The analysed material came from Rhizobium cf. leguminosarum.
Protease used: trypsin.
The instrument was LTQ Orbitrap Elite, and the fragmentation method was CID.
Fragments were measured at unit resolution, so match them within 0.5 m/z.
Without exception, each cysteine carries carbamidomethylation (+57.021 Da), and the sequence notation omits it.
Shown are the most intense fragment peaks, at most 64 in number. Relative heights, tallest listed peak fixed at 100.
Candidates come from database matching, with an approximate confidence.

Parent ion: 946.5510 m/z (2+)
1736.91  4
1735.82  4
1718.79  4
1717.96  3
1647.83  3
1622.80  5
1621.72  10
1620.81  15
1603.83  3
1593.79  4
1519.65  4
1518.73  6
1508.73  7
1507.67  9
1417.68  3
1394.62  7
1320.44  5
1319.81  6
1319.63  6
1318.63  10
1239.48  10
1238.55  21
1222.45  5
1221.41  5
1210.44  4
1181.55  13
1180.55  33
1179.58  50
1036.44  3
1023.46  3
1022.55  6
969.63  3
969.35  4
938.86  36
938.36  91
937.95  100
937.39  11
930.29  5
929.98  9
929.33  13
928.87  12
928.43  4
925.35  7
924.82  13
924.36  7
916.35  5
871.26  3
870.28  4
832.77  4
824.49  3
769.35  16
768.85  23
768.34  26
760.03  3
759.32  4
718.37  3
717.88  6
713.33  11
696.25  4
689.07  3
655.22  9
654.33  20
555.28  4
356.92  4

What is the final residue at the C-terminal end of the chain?
It is arginine (R).

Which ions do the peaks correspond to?
555.28 (y5); 654.33 (y6 +V); 870.28 (y8 +SE); 969.35 (y9 +V); 1179.58 (y11 +PI); 717.88 (y13++ +VR); 768.34 (y14++ +T); 356.92 (b3 +NLE); 713.33 (b6 +TVR); 1022.55 (b9 +PIV); 1238.55 (b11 +SE); 1394.62 (b13 +VG); 1507.67 (b14 +L); 1620.81 (b15 +L); 1717.96 (b16 +P); 1318.63 (y12-NH3); 1417.68 (y13-NH3); 1518.73 (y14-NH3); 759.32 (y14-H2O++); 1647.83 (y15-NH3); 696.25 (b6-NH3); 1603.83 (b15-NH3); 937.39 (p-H2O++); 938.36 (p-NH3++); 655.22 (y6 M+1); 871.26 (y8 M+1); 1023.46 (b9 M+1); 1180.55 (y11 M+1); 1239.48 (b11 M+1); 1508.73 (b14 M+1); 1519.65 (y14-NH3 M+1); 1621.72 (b15 M+1); 1718.79 (b16 M+1)

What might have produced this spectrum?
NLETVRPIVSEVGLLPR
Estimated confidence: 0.99

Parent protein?
Polyribonucleotide nucleotidyltransferase (pnp, A0A154IMA5, Rhizobium leguminosarum), residues 321 to 337; it is shared, with other genes numbering 1.